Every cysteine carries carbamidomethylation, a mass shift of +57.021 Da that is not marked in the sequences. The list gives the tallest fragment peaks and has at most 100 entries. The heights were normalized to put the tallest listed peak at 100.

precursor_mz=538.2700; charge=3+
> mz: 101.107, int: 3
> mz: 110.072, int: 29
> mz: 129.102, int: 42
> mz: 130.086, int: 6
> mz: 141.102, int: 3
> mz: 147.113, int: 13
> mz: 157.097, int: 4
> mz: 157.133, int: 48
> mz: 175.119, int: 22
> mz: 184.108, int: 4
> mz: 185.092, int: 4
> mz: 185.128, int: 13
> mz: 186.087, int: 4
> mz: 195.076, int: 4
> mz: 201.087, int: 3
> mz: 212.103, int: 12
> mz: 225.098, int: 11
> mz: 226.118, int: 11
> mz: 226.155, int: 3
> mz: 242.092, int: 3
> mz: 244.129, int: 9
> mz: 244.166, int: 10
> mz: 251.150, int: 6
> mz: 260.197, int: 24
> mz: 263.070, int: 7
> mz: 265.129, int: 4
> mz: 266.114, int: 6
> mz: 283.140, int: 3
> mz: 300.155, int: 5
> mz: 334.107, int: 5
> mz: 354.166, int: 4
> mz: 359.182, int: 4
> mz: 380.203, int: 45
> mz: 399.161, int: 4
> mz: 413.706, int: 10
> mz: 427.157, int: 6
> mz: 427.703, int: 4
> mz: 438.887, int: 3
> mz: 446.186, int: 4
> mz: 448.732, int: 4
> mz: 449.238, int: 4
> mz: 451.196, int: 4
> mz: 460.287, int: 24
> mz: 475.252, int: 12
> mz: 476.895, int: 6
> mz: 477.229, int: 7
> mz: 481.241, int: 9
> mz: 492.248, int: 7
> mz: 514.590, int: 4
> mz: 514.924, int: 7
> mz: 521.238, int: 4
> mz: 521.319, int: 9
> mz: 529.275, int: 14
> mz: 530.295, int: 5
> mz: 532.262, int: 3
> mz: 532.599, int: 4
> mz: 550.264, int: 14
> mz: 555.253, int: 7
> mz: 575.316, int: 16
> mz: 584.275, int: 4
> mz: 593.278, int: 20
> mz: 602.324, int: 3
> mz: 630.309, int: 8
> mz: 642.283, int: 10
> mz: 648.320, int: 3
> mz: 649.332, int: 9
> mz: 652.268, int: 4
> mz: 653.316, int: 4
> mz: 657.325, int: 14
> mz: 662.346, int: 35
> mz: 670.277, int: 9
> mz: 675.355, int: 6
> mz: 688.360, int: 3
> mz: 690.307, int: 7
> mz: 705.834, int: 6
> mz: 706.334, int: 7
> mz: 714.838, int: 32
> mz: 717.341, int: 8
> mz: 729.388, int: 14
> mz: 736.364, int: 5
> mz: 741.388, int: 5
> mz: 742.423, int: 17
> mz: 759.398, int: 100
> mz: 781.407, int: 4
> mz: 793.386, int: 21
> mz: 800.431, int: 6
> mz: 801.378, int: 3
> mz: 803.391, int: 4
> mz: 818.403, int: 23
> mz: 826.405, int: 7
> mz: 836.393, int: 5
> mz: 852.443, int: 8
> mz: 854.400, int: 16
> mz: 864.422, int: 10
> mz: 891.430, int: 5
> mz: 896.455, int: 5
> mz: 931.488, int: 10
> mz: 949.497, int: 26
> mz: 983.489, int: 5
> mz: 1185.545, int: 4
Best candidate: ALDKSDSHPSDALTR 0.99
Modifications: none | Formula: C66H109N21O26 | Calculated monoisotopic mass: 1611.7853 Da | Backbone bonds with an ion: 11 of 14 | Source protein: Very long-chain specific acyl-CoA dehydrogenase, mitochondrial (ACADVL, P49748) | Protein positions: 48-62 | Termini: one end was not made by the enzyme
Peak assignments: 101.107 Imm-K; 110.072 Imm-H; 157.097 int PS-28; 157.133 a2; 175.119 y1; 185.092 int PS; 185.128 b2; 225.098 int SH; 244.129 int DK; 300.155 b3; 380.203 y7^2+; 427.157 int SDSH; 427.703 b8^2+; 446.186 int DKSD; 448.732 y8^2+; 449.238 y8^2+ M+1; 460.287 y4; 476.895 y13^3+; 477.229 y13^3+ M+1; 492.248 y9^2+; 514.590 y14^3+; 514.924 y14^3+ M+1; 532.262 precursor-18^3+; 532.599 precursor-18^3+ M+1; 575.316 y5; 584.275 y11-18^2+; 593.278 y11^2+; 630.309 b6; 648.320 y12-18^2+; 657.325 y12^2+; 662.346 y6; 705.834 y13-18^2+; 706.334 y13-18^2+ M+1; 714.838 y13^2+; 717.341 b7; 741.388 y7-18; 759.398 y7; 826.405 a8; 836.393 b8-18; 854.400 b8; 896.455 y8; 983.489 y9; 1185.545 y11

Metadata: The sample was prepared from Homo sapiens. The sample: material: right atrium biopsy; clinical group: mitral valve regurgitation; fraction: 7. The proteins were cleaved with trypsin. Spectra from Q Exactive, fragmentation method HCD.